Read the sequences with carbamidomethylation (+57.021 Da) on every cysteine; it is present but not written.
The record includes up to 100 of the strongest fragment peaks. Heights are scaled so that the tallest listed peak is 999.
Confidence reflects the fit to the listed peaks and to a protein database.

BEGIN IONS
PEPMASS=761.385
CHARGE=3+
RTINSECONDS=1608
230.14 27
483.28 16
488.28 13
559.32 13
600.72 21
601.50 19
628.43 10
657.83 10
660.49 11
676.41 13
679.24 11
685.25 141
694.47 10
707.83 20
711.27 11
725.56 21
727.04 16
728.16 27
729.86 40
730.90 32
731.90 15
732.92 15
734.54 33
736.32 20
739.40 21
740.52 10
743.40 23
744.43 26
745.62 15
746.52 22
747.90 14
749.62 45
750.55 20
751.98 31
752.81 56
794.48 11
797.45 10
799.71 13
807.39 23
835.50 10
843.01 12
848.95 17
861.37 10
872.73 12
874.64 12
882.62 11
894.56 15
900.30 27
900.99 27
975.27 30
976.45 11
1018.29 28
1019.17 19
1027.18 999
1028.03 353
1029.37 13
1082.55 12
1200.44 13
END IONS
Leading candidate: TQPGVSVSLVNPQPSN(deam)GHFSTK (good)
Mods: deamidation on N16; Calculated monoisotopic mass: 2281.1339 Da; Share of listed intensity explained: 48%; Order not fixed by the main ion series: T1-Q2, P3-V7, S8-S15, N16-K22
Peak labels:
  1027.18 y20²⁺
  685.25 y20³⁺
  807.39 y15²⁺
  746.52 b15²⁺
  739.40 b8-NH3
  740.52 b8-NH3+i

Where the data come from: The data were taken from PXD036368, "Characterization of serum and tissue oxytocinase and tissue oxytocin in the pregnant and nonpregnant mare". The biological material was derived from Equus caballus. Digested with trypsin. Instrument | Orbitrap Fusion. Fragments were measured at unit resolution, so match them within 0.5 m/z.